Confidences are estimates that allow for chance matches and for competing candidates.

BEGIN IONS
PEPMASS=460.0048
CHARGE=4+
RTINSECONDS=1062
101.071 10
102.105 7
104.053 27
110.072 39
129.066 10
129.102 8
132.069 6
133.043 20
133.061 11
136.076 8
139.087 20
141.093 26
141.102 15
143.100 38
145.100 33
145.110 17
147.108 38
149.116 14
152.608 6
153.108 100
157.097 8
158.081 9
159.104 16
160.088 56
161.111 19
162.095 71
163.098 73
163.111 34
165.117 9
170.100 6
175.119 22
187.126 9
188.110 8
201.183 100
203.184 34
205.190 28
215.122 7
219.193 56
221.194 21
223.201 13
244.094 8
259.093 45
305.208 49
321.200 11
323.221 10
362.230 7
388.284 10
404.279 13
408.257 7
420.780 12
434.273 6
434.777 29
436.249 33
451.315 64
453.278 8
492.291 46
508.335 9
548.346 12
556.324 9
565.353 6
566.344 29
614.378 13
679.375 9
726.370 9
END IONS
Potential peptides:
* (+304.21)-MK(+304.21)DQC(+57.02)DK(+304.21)	99%
Mods: an iTRAQ 8-plex tag on the N-terminus, an iTRAQ 8-plex tag on K2, carbamidomethylation on C5 and an iTRAQ 8-plex tag on K7
Calculated mass: 1836.0002 Da
Intensity explained: 22%
Cleavages seen: 6 of 6
Protein match: Clusterin (CLU, P10909)
Taxon: Homo sapiens
Fragment ions: 451.315 = y1, 305.208 = intact tag, 492.291 = b3^2, 436.249 = b1, 434.777 = b2^2, 566.344 = y2, 104.053 = imm(M), 133.043 = imm(C(cam)), 101.071 = imm(Q), 556.324 = b4^2, 726.370 = y3, 408.257 = a1

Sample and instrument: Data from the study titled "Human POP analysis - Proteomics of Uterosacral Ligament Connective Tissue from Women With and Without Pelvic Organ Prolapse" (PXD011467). Taxonomy: Homo sapiens. Sample details: material: uterosacral ligament connective tissue. The digest was prepared with trypsin. Instrument used: Q Exactive.